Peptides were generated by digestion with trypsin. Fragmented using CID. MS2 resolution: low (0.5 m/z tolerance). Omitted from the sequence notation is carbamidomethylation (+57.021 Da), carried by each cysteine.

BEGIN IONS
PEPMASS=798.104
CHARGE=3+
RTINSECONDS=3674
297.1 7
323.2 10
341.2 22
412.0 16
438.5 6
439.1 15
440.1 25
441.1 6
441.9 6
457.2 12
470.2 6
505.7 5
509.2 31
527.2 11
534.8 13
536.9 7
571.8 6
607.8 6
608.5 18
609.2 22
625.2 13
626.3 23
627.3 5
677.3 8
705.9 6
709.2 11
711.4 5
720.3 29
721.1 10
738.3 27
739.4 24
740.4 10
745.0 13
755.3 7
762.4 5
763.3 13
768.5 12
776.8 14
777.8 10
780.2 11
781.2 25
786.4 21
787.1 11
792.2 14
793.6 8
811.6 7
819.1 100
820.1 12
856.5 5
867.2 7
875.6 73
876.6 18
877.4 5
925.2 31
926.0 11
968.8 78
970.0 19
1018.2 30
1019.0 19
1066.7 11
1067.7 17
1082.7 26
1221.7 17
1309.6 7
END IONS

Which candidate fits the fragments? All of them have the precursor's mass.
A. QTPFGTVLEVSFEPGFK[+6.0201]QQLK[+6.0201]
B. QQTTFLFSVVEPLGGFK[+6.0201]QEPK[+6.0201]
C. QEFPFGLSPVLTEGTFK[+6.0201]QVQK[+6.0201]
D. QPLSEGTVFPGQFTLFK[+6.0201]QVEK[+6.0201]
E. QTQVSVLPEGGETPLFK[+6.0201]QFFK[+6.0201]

QTQVSVLPEGGETPLFK[+6.0201]QFFK[+6.0201], choice E. Number of matched b and y ions: 0 for A, 2 for B, 4 for C, 1 for D and 12 for E.

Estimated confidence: near certain
Peak annotations:
341.2 → b3-NH3+
439.1 → b4-H2O+
457.2 → b4+
527.2 → b5-NH3+
626.3 → b6-NH3+
627.3 → b6-NH3+ iso1
677.3 → y11++
705.9 → y12++
709.2 → y5+
738.3 → b7-H2O+
792.2 → precursor-H2O+++
819.1 → y14++
856.5 → y6+
875.6 → y15++
925.2 → y16++
968.8 → y17++
1018.2 → y18++
1066.7 → y8+
1309.6 → b13-NH3+